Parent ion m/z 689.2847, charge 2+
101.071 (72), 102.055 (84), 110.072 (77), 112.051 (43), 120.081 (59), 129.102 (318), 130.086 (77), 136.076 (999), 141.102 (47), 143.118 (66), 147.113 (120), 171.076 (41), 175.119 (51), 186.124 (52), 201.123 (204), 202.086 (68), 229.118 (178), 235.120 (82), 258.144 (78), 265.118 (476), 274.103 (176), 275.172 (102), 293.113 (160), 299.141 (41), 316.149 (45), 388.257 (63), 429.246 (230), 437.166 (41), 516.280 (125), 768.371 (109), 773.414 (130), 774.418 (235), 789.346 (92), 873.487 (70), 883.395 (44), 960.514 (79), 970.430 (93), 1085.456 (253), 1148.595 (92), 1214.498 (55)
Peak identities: 136.076 [imm. Y] | 265.118 [a2] | 129.102 [y1-H2O] | 1085.456 [y9] | 293.113 [b2] | 147.113 [y1] | 768.371 [y6] | 275.172 [y2] | 970.430 [y8] | 102.055 [imm. E] | 258.144 [y2-NH3] | 130.086 [y1-NH3] | 101.071 [imm. Q] | 388.257 [y3] | 1214.498 [y10] | 883.395 [y7]
Putative peptide: YEDSDGC[+57.0215]YLQK (99%)
Elemental formula: C58H84N14O23S; Calculated monoisotopic mass: 1376.5554 Da; Error: -0.4 ppm; Explained intensity: 57%; Cleavages seen: 8 of 10; Source protein: Cholecystokinin receptor type A (Cckar, O08786); Organism: Mus musculus; Neutral mass: 1376.555 Da; Order not shown by the fragments: G6-Y8

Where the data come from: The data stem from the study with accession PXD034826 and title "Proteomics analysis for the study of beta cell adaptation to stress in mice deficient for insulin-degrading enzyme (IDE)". Species: Mus musculus. The sample: strain: NOD; material: pancreatic islets. Proteins were digested with trypsin. Acquisition instrument: timsTOF. Note that fragments of known charge are reported as if singly charged.